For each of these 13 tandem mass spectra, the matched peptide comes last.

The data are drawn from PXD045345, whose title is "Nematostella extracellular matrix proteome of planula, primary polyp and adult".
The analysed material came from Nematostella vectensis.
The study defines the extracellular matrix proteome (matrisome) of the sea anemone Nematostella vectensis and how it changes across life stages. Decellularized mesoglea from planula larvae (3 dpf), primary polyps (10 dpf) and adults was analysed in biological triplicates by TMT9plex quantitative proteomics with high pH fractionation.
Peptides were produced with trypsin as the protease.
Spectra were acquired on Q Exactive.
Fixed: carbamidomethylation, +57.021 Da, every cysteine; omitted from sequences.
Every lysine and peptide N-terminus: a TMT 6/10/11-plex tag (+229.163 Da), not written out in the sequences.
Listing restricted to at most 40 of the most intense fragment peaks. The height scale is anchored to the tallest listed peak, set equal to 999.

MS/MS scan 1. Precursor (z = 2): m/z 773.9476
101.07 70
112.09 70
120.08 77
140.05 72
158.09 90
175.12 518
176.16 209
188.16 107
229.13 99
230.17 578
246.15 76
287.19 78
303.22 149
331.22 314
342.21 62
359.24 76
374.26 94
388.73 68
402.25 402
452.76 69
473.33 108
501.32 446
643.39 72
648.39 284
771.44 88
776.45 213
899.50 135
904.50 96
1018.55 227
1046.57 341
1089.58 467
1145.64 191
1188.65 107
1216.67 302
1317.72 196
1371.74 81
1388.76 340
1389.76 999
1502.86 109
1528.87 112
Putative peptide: TAVFQQNAVLAR (99%)
Modifications: only the fixed ones; Intensity explained: 70%; Bonds covered: 11 of 11
Fragment matches: intact tag (230.17); y1 (175.12); b8 (1089.58); b3 (501.32); b2 (402.25); y9 (1046.57); b1 (331.22); y11 (1216.67); b4 (648.39); b7 (1018.55); b5 (776.45); y10 (1145.64); a1 (303.22); y8 (899.50); a3 (473.33); b9 (1188.65); y2-NH3 (229.13); b6 (904.50); a2 (374.26); y1-NH3 (158.09); y7 (771.44); F immonium (120.08); y2 (246.15); y3 (359.24); y6 (643.39); R-NH3 immonium (112.09); Q immonium (101.07); y3-NH3 (342.21)

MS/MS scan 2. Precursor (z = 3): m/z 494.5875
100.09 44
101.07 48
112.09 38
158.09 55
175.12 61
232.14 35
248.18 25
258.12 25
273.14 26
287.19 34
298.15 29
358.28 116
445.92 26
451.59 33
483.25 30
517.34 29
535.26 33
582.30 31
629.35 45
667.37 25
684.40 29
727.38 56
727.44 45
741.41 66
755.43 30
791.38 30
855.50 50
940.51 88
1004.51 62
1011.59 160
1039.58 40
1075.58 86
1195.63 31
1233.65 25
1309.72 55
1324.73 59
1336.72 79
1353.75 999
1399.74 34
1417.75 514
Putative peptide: RGM[Oxidation]TGAQGVM[Oxidation]GR (90%)
Modifications: oxidation on M3 and oxidation on M10; Intensity explained: 23%; Bonds covered: 6 of 11
Fragment matches: a1 (358.28); b8-CH4SO (940.51); b8 (1004.51); y1 (175.12); y8-CH4SO (727.38); y1-NH3 (158.09); Q immonium (101.07); b9-CH4SO (1039.58); R-NH3 immonium (112.09); y2 (232.14); y5 (535.26); b6-CH4SO (755.43); y8 (791.38); y9+++ (298.15); b5-CH4SO (684.40)

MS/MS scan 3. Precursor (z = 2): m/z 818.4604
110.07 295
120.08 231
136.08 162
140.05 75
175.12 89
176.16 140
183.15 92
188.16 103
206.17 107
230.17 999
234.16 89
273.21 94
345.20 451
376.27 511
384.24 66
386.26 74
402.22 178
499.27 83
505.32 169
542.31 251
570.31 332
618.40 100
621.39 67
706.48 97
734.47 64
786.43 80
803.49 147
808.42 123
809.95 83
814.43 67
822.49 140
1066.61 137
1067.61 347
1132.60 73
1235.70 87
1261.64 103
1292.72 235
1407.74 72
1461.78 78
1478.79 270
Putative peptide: DGPAPFGFLEK (99%)
Modifications: only the fixed ones; Intensity explained: 54%; Bonds covered: 8 of 10
Fragment matches: intact tag (230.17); y1 (376.27); b1 (345.20); b4 (570.31); a4 (542.31); F immonium (120.08); b2 (402.22); y2 (505.32); y5 (822.49); y7 (1066.61); y3 (618.40); b3 (499.27); a6 (786.43); b6 (814.43)

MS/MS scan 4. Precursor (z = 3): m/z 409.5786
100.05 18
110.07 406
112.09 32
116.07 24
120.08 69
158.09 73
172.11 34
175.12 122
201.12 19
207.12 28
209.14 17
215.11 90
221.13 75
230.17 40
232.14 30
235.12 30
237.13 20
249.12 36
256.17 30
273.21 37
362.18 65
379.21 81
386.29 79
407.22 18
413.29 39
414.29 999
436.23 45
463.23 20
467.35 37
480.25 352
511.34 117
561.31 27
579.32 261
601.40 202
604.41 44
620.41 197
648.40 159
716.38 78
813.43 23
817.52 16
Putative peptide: ALPHVTFGR (99%)
Modifications: only the fixed ones; Intensity explained: 88%; Bonds covered: 7 of 8
Fragment matches: b2 (414.29); H immonium (110.07); y4 (480.25); y5 (579.32); a4 (620.41); b4 (648.40); y1 (175.12); b3 (511.34); y2-NH3 (215.11); y3 (379.21); a2 (386.29); y6 (716.38); int. TF-CO (221.13); y1-NH3 (158.09); F immonium (120.08); y3-NH3 (362.18); intact tag (230.17); a1 (273.21); int. TF (249.12); R-NH3 immonium (112.09); int. PH (235.12); y2 (232.14); int. PH-CO (207.12); y5-H2O (561.31); y7 (813.43); int. HV (237.13); y4-NH3 (463.23); int. VT (201.12); y7++ (407.22); int. HV-CO (209.14)

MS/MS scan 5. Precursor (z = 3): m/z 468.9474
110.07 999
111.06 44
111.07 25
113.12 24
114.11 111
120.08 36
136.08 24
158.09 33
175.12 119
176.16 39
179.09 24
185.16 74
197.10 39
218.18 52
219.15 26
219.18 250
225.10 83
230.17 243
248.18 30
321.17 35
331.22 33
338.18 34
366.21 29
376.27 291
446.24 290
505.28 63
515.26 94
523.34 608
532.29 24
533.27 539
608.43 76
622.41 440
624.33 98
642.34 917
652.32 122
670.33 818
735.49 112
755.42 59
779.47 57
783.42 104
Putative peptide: TDSHLVFK (99%)
Modifications: only the fixed ones; Intensity explained: 84%; Bonds covered: 7 of 7
Fragment matches: H immonium (110.07); a4 (642.34); b4 (670.33); y2 (523.34); b3 (533.27); y3 (622.41); y1 (376.27); b2 (446.24); intact tag (230.17); b4-H2O (652.32); y4 (735.49); b5 (783.42); b3-H2O (515.26); int. SH (225.10); a3 (505.28); a5 (755.42); int. SH-CO (197.10); F immonium (120.08); int. SHL (338.18); b1 (331.22); H immonium 13C (111.07)

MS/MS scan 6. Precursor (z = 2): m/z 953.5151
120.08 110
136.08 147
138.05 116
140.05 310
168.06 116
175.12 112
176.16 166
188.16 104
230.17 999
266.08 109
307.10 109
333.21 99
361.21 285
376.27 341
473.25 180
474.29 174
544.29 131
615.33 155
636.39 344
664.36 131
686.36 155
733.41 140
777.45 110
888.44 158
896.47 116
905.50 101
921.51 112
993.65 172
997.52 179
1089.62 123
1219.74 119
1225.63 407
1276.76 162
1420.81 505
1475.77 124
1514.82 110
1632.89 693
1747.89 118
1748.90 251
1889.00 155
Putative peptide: NEAAAMALQLCQK (99%)
Modifications: only the fixed ones; Intensity explained: 36%; Bonds covered: 10 of 12
Fragment matches: intact tag (230.17); b10-NH3 (1225.63); y1 (376.27); b2 (473.25); b7 (888.44); b5 (686.36); b4 (615.33); b3 (544.29); y3 (664.36); y7 (1089.62); y4 (777.45); y5 (905.50)

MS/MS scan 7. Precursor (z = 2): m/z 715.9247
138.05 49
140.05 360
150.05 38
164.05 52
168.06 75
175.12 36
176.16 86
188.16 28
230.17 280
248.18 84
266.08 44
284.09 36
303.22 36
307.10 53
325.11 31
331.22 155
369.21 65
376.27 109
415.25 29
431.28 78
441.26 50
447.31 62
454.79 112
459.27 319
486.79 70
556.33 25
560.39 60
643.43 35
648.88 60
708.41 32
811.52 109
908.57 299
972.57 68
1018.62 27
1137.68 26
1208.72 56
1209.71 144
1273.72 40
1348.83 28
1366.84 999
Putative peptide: TQPPAM[Oxidation]LAK (99%)
Modifications: oxidation on M6; Intensity explained: 43%; Bonds covered: 6 of 8
Fragment matches: b2 (459.27); y7-CH4SO (908.57); intact tag (230.17); b1 (331.22); y7-CH4SO++ (454.79); y1 (376.27); y6-CH4SO (811.52); a2 (431.28); y7++ (486.79); y7 (972.57); y2 (447.31); y3 (560.39); b2-H2O (441.26); a1 (303.22); y4-CH4SO (643.43); b3 (556.33)

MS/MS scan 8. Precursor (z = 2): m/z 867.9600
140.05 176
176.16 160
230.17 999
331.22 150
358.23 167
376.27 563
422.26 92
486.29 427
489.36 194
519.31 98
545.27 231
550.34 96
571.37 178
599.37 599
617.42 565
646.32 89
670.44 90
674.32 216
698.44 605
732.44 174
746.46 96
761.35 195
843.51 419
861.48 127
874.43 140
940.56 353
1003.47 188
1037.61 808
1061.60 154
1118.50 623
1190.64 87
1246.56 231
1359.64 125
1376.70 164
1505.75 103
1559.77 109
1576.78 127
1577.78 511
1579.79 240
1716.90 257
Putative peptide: EGEESLEDQLK (99%)
Modifications: only the fixed ones; Intensity explained: 48%; Bonds covered: 9 of 10
Fragment matches: intact tag (230.17); b8 (1118.50); y3 (617.42); y1 (376.27); b3 (545.27); b9 (1246.56); b4 (674.32); b5 (761.35); y2 (489.36); b7 (1003.47); y4 (732.44); y10 (1376.70); y7 (1061.60); a1 (331.22); b6 (874.43); y5 (861.48); b10 (1359.64); a4 (646.32); y8 (1190.64)

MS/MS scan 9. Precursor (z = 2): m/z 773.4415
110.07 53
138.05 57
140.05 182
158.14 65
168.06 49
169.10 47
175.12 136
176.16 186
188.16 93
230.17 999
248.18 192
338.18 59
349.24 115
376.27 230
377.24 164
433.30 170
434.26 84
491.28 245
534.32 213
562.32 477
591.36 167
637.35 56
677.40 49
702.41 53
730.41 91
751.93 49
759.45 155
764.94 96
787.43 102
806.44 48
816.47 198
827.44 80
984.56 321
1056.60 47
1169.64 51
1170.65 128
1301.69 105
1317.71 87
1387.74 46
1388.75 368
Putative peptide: FGGAPAGPAGTGK (99%)
Modifications: only the fixed ones; Intensity explained: 60%; Bonds covered: 9 of 12
Fragment matches: intact tag (230.17); b4 (562.32); y9 (984.56); b3 (491.28); y1 (376.27); y7 (816.47); y2 (433.30); y4 (591.36); b1 (377.24); y6 (759.45); a1 (349.24); b7 (787.43); b6 (730.41); b2 (434.26); a6 (702.41); y12 (1169.64); int. AP (169.10)

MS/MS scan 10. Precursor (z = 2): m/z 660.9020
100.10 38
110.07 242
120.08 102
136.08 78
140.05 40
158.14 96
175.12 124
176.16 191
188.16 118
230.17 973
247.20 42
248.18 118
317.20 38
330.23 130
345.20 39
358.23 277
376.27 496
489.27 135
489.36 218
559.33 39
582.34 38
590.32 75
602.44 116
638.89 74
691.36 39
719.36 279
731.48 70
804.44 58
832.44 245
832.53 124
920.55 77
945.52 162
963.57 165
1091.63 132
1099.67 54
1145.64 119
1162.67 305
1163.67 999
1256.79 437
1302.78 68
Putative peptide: QMTEILK (99%)
Modifications: only the fixed ones; Intensity explained: 50%; Bonds covered: 6 of 6
Fragment matches: intact tag (230.17); y1 (376.27); b4 (719.36); b1 (358.23); b5 (832.44); y2 (489.36); y6 (963.57); b6 (945.52); b2 (489.27); a1 (330.23); y5 (832.53); y3 (602.44); b3 (590.32); y4 (731.48); a5 (804.44); a4 (691.36)

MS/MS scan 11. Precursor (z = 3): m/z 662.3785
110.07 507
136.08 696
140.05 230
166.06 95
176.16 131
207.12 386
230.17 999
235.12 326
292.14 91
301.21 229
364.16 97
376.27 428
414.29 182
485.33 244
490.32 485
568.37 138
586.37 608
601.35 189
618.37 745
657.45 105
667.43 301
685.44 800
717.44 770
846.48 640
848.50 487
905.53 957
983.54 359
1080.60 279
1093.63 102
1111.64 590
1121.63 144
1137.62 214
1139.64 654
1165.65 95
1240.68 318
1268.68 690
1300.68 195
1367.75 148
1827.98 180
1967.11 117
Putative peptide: ALATVYGPHEVQNK (99%)
Modifications: only the fixed ones; Intensity explained: 94%; Bonds covered: 13 of 13
Fragment matches: intact tag (230.17); b7 (905.53); b5 (685.44); y4 (717.44); y3 (618.37); Y immonium (136.08); b10 (1268.68); b9 (1139.64); y5 (846.48); b4 (586.37); a9 (1111.64); H immonium (110.07); b6 (848.50); y2 (490.32); y1 (376.27); int. PH-CO (207.12); y6 (983.54); int. PH (235.12); a10 (1240.68); b5-H2O (667.43); y7 (1080.60); b3 (485.33); b1 (301.21); y8 (1137.62); y9 (1300.68); y3-NH3 (601.35); b2 (414.29); b11 (1367.75); b9-H2O (1121.63); b4-H2O (568.37); a5 (657.45); int. PHE (364.16); int. GPH (292.14)

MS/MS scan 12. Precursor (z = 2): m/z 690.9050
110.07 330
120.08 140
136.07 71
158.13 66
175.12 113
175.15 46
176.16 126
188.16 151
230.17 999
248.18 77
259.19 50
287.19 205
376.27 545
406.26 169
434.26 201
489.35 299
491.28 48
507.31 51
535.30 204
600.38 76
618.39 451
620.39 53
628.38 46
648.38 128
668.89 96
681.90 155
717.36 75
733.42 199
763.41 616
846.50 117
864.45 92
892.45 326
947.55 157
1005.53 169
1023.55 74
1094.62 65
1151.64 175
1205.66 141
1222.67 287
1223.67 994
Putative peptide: GFTLDELK (99%)
Modifications: only the fixed ones; Intensity explained: 65%; Bonds covered: 7 of 7
Fragment matches: intact tag (230.17); b5 (763.41); y1 (376.27); y3 (618.39); b6 (892.45); y2 (489.35); b1 (287.19); b3 (535.30); b2 (434.26); y4 (733.42); b7 (1005.53); a2 (406.26); y6 (947.55); prec-H2O++ (681.90); F immonium (120.08); b4 (648.38); y5 (846.50); a6 (864.45); y3-H2O (600.38); y7 (1094.62); a4 (620.39); a3 (507.31); a1 (259.19)

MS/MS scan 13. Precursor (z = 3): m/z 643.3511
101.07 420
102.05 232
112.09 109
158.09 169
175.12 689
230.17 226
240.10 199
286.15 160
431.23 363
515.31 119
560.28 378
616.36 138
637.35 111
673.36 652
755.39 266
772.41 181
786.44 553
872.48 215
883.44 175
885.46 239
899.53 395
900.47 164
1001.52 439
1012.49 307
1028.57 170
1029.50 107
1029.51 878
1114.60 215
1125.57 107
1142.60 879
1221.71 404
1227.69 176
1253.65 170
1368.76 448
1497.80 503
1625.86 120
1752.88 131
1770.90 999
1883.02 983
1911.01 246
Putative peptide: EREQQELLLEQQR (99%)
Modifications: only the fixed ones; Intensity explained: 73%; Bonds covered: 10 of 12
Fragment matches: b7 (1142.60); b6 (1029.51); y1 (175.12); y5 (673.36); y6 (786.44); b10 (1497.80); b9 (1368.76); a6 (1001.52); Q immonium (101.07); y7 (899.53); y4 (560.28); y3 (431.23); b6-NH3 (1012.49); b4-NH3 (755.39); E immonium (102.05); intact tag (230.17); a7 (1114.60); a5 (872.48); b4 (772.41); b5-NH3 (883.44); y8 (1028.57); y1-NH3 (158.09); b5 (900.47); y2-NH3 (286.15); a3 (616.36); b11 (1625.86); b2 (515.31); prec-H2O+++ (637.35); R-NH3 immonium (112.09); b7-NH3 (1125.57)